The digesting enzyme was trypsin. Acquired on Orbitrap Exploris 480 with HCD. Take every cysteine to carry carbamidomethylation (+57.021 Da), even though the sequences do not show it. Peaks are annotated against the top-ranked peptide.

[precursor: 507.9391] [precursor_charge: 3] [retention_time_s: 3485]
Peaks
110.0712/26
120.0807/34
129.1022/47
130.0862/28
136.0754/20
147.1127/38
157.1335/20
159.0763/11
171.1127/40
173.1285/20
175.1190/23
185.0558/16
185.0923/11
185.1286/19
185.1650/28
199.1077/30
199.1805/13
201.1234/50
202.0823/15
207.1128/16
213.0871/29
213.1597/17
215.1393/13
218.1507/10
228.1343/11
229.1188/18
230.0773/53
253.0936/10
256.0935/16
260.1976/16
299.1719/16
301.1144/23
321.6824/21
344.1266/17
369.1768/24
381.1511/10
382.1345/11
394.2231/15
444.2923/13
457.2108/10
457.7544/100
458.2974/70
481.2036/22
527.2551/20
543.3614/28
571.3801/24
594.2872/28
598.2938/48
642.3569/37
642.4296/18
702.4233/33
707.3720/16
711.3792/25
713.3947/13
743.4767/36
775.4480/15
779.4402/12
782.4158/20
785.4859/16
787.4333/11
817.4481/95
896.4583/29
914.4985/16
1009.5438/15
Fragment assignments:
110.0712: imm H
129.1022: y1-H2O
130.0862: y1-NH3
147.1127: y1
201.1234: y2-NH3
202.0823: a2
218.1507: y2
230.0773: b2
299.1719: int(NAL)
301.1144: b3
381.1511: int(AGHD)
527.2551: y5
598.2938: y6
711.3792: y7
782.4158: y8
896.4583: y9
1009.5438: y10
Best match: DNALVLNAIAGHDAK
Confidence in the match: firm
Alternatives: none found
Modified residues: none | Explained intensity: 29% | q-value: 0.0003 | Order not shown by the fragments: D1-N2, L4-V5, G11-D13
Likely also present: TGLTVVAVVR (2+), giving b2 159.0763, y1 175.1190, y4 444.2923, y5 543.3614, y6 642.4296, y7 743.4767